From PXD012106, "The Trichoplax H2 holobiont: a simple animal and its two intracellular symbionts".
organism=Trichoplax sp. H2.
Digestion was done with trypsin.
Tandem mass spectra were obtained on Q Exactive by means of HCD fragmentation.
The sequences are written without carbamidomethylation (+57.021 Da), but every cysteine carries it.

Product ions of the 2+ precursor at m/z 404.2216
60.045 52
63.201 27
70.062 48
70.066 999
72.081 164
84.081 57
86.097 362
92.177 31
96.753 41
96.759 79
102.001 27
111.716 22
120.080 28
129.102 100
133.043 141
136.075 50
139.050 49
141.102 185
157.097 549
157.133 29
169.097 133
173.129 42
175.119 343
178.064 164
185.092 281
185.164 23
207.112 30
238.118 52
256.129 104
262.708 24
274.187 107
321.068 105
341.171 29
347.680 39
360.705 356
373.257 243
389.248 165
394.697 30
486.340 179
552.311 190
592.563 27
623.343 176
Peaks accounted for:
* 175.119 = y1
* 389.248 = y3
* 552.311 = y4
* 623.343 = y5
* 360.705 = y6^2
* 185.092 = b2
* 256.129 = b3
* 238.118 = b3-H2O
* 60.045 = a1
* 157.097 = a2
* 141.102 = internal PA-CO
* 169.097 = internal PA
* 70.066 = imm P
* 86.097 = imm L/I
* 136.075 = imm Y
Peptide call: SPAYTIR
Match confidence: 0.99
Other candidates: none
Modifications: none; Formula: C36H58N10O11; Backbone bonds with an ion: 5 of 6; Measured neutral mass: 806.429 Da; Residues the ladder does not order: T5-I6